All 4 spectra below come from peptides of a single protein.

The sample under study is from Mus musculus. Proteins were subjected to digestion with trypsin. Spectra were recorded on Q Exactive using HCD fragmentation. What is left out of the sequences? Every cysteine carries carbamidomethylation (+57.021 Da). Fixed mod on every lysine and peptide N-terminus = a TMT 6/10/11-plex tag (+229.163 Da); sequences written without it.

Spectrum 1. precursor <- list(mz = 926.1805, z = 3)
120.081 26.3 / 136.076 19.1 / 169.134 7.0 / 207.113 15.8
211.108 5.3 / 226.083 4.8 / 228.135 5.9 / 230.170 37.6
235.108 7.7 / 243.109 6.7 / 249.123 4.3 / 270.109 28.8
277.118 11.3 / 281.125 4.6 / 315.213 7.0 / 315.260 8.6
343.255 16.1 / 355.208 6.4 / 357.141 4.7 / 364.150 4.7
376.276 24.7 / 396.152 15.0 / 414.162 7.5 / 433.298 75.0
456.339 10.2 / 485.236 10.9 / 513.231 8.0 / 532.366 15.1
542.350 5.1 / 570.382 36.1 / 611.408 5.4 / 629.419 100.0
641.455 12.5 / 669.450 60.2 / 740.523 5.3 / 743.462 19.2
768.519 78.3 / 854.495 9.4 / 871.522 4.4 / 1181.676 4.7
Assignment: IINVVPGDSGVYSFEVQNPVGK
P(correct): 99%
Marked peaks:
mz,ion
376.276,y1 +K
433.298,y2 +G
532.366,y3 +V
629.419,y4 +P
315.213,y4++
743.462,y5 +N
871.522,y6 +Q
343.255,b1 +I
456.339,b2 +I
570.382,b3 +N
669.450,b4 +V
768.519,b5 +V
1181.676,b10
611.408,y4-H2O
854.495,y6-NH3
315.260,a1
641.455,a4
740.523,a5
207.113,int(SF-CO)
228.135,int(IN)
235.108,int(SF)
243.109,int(QN)
249.123,int(FE-CO)
270.109,int(PGD)
277.118,int(FE)
357.141,int(PGDS)
364.150,int(SFE)
414.162,int(PGDSG)
513.231,int(PGDSGV)
120.081,immonium F
136.076,immonium Y
230.170,intact tag

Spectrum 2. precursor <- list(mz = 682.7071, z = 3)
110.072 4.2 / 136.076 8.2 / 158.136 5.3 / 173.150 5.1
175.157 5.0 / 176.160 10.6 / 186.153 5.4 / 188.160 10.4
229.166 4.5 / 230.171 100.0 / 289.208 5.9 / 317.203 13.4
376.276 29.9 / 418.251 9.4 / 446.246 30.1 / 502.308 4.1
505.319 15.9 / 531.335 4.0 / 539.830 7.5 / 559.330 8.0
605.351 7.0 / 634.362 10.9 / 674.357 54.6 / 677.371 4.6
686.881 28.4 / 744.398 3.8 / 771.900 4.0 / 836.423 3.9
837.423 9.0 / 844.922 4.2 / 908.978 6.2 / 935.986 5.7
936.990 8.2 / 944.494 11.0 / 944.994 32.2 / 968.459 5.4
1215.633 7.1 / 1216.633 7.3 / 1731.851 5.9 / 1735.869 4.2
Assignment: SELDYMSKEEK
P(correct): 99%
Marked peaks:
mz,ion
376.276,y1 +K
505.319,y2 +E
634.362,y3 +E
539.830,y5++ +SK
605.351,y6++ +M
686.881,y7++ +Y
744.398,y8++ +D
317.203,b1 +S
446.246,b2 +E
559.330,b3 +L
674.357,b4 +D
837.423,b5 +Y
968.459,b6 +M
289.208,a1
418.251,a2
531.335,a3
136.076,immonium Y
230.171,intact tag

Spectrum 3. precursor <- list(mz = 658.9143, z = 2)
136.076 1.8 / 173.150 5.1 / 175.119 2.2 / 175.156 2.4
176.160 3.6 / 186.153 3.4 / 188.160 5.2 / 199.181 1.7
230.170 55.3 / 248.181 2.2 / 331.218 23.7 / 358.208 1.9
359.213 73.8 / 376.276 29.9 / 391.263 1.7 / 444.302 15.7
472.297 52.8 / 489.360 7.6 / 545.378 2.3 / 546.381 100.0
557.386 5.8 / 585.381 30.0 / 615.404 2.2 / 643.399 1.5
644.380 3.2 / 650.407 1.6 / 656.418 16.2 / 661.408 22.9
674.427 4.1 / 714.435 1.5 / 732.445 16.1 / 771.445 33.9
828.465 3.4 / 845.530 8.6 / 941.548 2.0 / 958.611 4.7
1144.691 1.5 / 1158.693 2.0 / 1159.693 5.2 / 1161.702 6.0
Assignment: EIIADGLK
P(correct): 99%
Marked peaks:
mz,ion
376.276,y1 +K
489.360,y2 +L
546.381,y3 +G
661.408,y4 +D
732.445,y5 +A
845.530,y6 +I
958.611,y7 +I
359.213,b1 +E
472.297,b2 +I
585.381,b3 +I
656.418,b4 +A
771.445,b5 +D
828.465,b6 +G
941.548,b7 +L
643.399,y4-H2O
644.380,y4-NH3
714.435,y5-H2O
331.218,a1
444.302,a2
557.386,a3
230.170,intact tag

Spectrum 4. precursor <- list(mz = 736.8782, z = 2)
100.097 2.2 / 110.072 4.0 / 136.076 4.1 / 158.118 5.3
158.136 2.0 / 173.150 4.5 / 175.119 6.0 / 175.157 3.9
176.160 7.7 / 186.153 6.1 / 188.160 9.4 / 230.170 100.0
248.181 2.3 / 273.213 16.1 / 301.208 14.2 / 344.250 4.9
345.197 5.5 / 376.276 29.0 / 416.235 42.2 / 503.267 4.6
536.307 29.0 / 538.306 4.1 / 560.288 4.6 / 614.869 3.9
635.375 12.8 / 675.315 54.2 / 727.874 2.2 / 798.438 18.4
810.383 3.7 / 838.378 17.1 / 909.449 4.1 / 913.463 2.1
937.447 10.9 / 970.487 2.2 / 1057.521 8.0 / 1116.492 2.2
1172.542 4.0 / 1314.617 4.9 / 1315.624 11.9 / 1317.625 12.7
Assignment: ADSGDYVCK
P(correct): 99%
Marked peaks:
mz,ion
376.276,y1 +K
536.307,y2 +C
635.375,y3 +V
798.438,y4 +Y
913.463,y5 +D
970.487,y6 +G
1057.521,y7 +S
1172.542,y8 +D
301.208,b1 +A
416.235,b2 +D
503.267,b3 +S
560.288,b4 +G
675.315,b5 +D
838.378,b6 +Y
937.447,b7 +V
273.213,a1
810.383,a6
909.449,a7
727.874,parent-H2O++
136.076,immonium Y
230.170,intact tag

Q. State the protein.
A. Titin (Ttn, A2ASS6).